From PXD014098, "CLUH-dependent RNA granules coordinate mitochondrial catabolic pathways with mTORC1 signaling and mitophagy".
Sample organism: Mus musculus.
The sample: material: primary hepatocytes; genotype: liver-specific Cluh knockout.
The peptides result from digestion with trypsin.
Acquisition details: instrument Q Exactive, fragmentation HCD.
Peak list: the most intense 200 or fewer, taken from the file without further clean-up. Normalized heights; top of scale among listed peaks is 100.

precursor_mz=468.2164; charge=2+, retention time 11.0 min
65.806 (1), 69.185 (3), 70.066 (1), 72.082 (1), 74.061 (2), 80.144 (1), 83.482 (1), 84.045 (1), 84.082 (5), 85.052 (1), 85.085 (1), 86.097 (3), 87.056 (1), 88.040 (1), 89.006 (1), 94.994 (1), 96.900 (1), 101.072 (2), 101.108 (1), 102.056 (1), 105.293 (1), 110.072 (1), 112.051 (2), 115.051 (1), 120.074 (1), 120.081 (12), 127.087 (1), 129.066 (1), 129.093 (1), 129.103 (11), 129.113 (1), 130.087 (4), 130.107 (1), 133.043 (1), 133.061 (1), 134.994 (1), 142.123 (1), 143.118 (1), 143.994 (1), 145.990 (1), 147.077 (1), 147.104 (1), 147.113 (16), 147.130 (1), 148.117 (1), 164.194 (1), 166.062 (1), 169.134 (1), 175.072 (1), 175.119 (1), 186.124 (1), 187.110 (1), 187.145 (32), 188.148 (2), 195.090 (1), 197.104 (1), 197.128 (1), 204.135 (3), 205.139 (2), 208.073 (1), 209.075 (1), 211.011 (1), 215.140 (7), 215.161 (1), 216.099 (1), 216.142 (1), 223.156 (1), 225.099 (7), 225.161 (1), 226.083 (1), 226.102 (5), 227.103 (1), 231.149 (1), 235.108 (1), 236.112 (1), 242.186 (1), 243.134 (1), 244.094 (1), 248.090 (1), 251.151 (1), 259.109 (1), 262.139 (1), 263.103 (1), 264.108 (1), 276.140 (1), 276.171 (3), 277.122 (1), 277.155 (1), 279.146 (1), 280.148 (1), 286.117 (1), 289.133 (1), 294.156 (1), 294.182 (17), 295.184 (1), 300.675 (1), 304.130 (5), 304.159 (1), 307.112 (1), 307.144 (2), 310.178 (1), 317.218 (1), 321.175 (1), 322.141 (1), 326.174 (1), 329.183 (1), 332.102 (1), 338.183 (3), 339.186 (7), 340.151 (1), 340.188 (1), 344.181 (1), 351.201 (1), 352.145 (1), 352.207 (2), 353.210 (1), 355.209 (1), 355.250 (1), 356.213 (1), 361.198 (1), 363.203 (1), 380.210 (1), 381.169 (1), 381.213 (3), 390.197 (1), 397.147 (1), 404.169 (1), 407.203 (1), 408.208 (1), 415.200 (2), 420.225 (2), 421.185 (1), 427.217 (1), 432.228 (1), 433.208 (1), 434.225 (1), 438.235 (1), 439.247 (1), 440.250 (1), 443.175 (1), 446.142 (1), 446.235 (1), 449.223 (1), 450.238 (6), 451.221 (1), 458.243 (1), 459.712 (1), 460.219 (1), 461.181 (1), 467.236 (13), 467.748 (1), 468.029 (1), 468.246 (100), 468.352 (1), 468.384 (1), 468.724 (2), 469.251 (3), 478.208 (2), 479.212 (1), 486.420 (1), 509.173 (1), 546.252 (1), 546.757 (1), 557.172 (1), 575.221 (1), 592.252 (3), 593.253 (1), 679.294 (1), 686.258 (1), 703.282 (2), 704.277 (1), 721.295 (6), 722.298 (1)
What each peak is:
74.061 → a(1)
84.045 → imm. E-H2O
84.082 → imm. K-NH3
85.085 → imm. K-NH3 isotope
86.097 → imm. L/I
87.056 → imm. N
101.108 → imm. K
102.056 → imm. E
129.103 → y(1)-H2O
130.087 → y(1)-NH3
130.107 → y(1)-H2O isotope
133.043 → imm. C(cam)
147.113 → y(1)
148.117 → y(1) isotope
187.145 → a(2)
188.148 → a(2) isotope
197.128 → b(2)-H2O
215.140 → b(2)
216.099 → int. EN-CO
216.142 → b(2) isotope
226.083 → int. EN-H2O
243.134 → int. LE
244.094 → int. EN
286.117 → int. NGN
289.133 → y(2)-H2O
307.144 → y(2)
326.174 → b(3)-H2O
332.102 → int. GNC[+57.0215]
344.181 → b(3)
352.145 → y(6)-H2O++
421.185 → y(3)
461.181 → y(4)-NH3
478.208 → y(4)
479.212 → y(4) isotope
575.221 → y(5)-NH3
592.252 → y(5)
593.253 → y(5) isotope
703.282 → y(6)-H2O
721.295 → y(6)
722.298 → y(6) isotope
ID: TLENGNC[+57.0215]K [99%]
Mass error: +0.4 ppm
Explained intensity: 31%
Cleavages seen: 6 of 7
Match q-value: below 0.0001
Protein match: Very long chain fatty acid elongase 7 (Elovl7, Q9D2Y9)
Protein positions: 270-277
Protein's organism: Mus musculus
Residues whose order the peaks leave open: T1-L2